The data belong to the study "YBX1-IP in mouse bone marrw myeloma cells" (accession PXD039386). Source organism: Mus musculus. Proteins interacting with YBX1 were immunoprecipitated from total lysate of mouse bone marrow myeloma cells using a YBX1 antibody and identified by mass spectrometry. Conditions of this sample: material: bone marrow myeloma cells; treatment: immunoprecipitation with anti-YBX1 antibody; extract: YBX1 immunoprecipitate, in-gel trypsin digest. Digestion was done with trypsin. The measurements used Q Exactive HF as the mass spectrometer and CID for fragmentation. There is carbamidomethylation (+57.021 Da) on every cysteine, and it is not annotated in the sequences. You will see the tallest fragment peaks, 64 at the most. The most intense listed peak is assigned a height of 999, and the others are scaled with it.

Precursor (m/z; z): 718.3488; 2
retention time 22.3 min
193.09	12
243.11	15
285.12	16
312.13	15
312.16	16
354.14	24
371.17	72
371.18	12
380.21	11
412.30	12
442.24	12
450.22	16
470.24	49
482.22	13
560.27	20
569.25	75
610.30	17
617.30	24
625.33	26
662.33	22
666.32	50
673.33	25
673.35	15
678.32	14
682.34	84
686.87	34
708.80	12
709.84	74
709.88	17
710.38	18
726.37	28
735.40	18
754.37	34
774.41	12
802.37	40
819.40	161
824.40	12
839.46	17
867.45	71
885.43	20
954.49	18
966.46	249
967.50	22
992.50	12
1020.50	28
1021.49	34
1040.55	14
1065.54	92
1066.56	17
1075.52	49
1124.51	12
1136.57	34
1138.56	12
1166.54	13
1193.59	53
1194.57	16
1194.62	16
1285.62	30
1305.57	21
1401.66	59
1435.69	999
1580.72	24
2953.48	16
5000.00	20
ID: NQQVFHISCFR (confidence 99%)
Modified residues: only the fixed ones
Molecular formula: C63H94N20O17S
Calculated monoisotopic mass: 1434.6827 Da
Explained intensity: 71%
Bond coverage: 7 of 10
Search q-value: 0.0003
Species: Mus musculus
Observed mass: 1434.683 Da
Specificity: one end was not made by the enzyme
Order not fixed by the main ion series: N1-Q2, C9-R11
Annotated peaks: b2+ = 243.11 | b3-NH3+ = 354.14 | b3+ = 371.17 | a4+ = 442.24 | b4+ = 470.24 | y3+ = 482.22 | y4+ = 569.25 | b5+ = 617.30 | y5+ = 682.34 | precursor-NH3++ = 709.84 | a6+ = 726.37 | b6+ = 754.37 | y6-NH3+ = 802.37 | y6+ = 819.40 | a7+ = 839.46 | b7+ = 867.45 | b8+ = 954.49 | y7+ = 966.46 | y8+ = 1065.54 | y9+ = 1193.59 | precursor+ = 1435.69